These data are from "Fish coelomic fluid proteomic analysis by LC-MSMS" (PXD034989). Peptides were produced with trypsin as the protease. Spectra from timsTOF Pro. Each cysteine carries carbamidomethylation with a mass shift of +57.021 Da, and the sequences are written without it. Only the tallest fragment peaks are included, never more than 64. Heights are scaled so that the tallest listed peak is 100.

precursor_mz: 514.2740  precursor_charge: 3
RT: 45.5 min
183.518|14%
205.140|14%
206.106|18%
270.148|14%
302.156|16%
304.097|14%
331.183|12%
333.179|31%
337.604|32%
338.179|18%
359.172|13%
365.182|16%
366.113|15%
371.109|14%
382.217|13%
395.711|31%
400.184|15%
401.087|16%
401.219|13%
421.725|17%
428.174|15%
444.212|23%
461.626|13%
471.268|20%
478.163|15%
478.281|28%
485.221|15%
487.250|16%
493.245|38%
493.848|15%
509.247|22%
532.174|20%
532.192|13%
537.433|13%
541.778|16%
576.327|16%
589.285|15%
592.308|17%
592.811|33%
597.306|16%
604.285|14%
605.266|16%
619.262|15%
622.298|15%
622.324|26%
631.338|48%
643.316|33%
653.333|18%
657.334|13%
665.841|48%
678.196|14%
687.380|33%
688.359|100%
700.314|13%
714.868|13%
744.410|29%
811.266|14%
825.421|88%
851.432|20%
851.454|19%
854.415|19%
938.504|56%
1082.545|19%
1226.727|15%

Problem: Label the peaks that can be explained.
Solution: 333.179 = y3; 631.338 = y6; 688.359 = y7; 825.421 = y8; 938.504 = y9; 1082.545 = y11; 541.778 = y11(2+); 592.308 = y12(2+); 665.841 = y13(2+); 444.212 = y4-NH3; 657.334 = y13-NH3(2+)

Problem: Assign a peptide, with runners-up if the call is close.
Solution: LPFTGSIHGGLQEGK (prob. 99%)

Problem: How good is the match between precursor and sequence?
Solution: Using the theoretical m/z of 514.2755, one obtains an error of -2.8 ppm.

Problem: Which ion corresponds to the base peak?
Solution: Ion y7 is the peak at m/z 688.359: the last 7 residues (GGLQEGK), charge 1+.

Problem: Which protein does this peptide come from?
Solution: Galectin (A0A673XKS9, Salmo trutta), residues 14 to 28 (shared; other genes: 2).

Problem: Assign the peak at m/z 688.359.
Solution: The ion observed at m/z 688.359 is y7. It represents the last 7 residues (GGLQEGK), charge 1+.